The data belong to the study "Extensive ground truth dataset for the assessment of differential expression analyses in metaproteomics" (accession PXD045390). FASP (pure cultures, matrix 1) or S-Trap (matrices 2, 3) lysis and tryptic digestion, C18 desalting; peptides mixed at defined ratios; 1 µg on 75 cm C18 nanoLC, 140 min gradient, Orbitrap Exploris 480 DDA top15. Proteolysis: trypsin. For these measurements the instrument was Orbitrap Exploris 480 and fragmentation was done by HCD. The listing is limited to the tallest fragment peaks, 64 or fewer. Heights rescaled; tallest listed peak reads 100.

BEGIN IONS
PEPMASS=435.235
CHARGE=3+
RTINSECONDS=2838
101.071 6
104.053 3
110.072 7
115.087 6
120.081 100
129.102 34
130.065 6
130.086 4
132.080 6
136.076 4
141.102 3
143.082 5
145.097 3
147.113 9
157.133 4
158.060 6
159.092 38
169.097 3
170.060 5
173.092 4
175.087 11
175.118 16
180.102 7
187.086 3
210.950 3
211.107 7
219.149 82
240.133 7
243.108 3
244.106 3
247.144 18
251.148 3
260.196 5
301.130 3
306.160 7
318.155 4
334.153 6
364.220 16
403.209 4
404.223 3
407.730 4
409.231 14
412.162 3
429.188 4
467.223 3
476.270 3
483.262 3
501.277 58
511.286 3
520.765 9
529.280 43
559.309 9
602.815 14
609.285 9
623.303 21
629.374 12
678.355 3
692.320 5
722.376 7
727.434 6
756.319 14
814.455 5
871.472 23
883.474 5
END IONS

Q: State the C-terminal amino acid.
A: Arginine (R).

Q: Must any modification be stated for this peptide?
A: No modifications to list.

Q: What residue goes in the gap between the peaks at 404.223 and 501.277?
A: The observed gap, 97.054, agrees with the residue mass of proline (P), 97.053.

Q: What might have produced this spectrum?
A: VFWGGQKPTQR
How sure: 99%
Also possible: -

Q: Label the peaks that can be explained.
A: y1 175.118; y3 404.223; y4 501.277; y5 629.374; y7 814.455; y7(2+) 407.730; y8 871.472; y9(2+) 529.280; y10(2+) 602.815; b2 247.144; y4-H2O 483.262; y9-NH3(2+) 520.765; a2 219.149; int GGQ 243.108; int WG 244.106; int WGG 301.130; int FW-CO 306.160; int FW 334.153; int WGGQ 429.188; imm Q 101.071; imm F 120.081; imm W 159.092

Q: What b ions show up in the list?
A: b2.

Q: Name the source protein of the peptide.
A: Aldo-keto oxidoreductase (RL2280, Q1MGZ5, Rhizobium johnstonii), residues 85 to 95 (not unique: other genes encoding it, 16).

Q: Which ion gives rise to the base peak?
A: The signal at m/z 120.081 corresponds to imm F, namely the immonium ion of phenylalanine.

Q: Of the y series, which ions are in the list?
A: y1, y3, y4, y5, y7, y8, y9 and y10.